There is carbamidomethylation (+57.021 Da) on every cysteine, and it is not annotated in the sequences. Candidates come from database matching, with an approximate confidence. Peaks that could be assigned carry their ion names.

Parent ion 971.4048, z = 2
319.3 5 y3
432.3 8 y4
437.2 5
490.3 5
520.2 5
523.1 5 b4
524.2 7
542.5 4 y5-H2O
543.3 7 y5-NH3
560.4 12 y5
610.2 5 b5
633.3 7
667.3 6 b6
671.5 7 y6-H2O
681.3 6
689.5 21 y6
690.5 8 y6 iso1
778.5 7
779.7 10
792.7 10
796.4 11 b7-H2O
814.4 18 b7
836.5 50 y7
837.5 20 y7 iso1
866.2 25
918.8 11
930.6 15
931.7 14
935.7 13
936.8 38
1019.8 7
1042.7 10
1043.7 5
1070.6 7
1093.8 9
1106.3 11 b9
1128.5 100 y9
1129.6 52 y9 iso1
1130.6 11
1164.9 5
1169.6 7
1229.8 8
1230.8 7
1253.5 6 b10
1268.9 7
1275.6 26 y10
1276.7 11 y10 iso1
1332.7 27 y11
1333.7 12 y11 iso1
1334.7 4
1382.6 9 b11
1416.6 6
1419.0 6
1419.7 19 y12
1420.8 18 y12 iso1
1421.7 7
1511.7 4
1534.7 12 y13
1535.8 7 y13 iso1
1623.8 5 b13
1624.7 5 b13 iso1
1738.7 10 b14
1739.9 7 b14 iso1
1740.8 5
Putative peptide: YN(+0.98)EDSGFYEFEQLDGK
Posterior probability: 95%
Mods: deamidation on N2
Calculated monoisotopic mass: 1940.7952 Da
Explained intensity: 64%
Bonds covered: 11 of 15
Observed mass: 1940.795 Da

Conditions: Proteins were digested with trypsin. MS instrument: LTQ Orbitrap Velos. Expect fragment mass errors of up to 0.5 m/z.